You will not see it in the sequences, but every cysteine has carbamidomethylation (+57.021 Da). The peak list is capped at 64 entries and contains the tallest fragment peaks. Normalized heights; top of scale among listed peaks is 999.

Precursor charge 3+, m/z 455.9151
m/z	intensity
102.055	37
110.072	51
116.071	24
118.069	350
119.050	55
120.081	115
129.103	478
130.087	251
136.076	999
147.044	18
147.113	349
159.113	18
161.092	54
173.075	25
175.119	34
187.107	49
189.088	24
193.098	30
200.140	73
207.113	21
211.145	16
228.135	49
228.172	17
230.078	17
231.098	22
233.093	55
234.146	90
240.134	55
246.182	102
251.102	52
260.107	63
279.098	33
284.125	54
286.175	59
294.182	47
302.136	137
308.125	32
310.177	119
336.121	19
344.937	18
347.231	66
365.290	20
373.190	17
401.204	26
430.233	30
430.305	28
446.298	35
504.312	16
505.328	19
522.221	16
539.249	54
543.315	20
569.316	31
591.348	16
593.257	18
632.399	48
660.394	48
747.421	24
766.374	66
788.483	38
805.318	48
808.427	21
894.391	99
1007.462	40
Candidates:
  IN(+0.98)GYEKTEAIVK	0.90
Molecular formula: C61H100N14O21
Theoretical neutral mass: 1364.7187 Da
Mass error: +3.5 ppm
Explained intensity: 54%
Backbone bonds with an ion: 7 of 11
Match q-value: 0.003
Precursor neutral mass: 1364.723 Da
Stretches of unproven order: I1-N2, G3-E5, T7-E8
Peak annotations: imm. E = 102.055 | y1-H2O = 129.103 | y1-NH3 = 130.087 | imm. Y = 136.076 | y1 = 147.113 | y2-H2O = 228.172 | y2 = 246.182 | internal TEA-H2O = 284.125 | internal TEA = 302.136 | internal N(+0.98)GY = 336.121 | internal KTEA = 430.233 | y4 = 430.305 | y10++ = 569.316 | y6 = 660.394 | y7 = 788.483 | b9 = 1007.462

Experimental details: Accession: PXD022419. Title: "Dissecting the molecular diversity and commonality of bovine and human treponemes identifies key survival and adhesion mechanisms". Sample details: material: cell pellet. Proteins were cut into peptides with trypsin. Measurements were performed with Q Exactive as the instrument.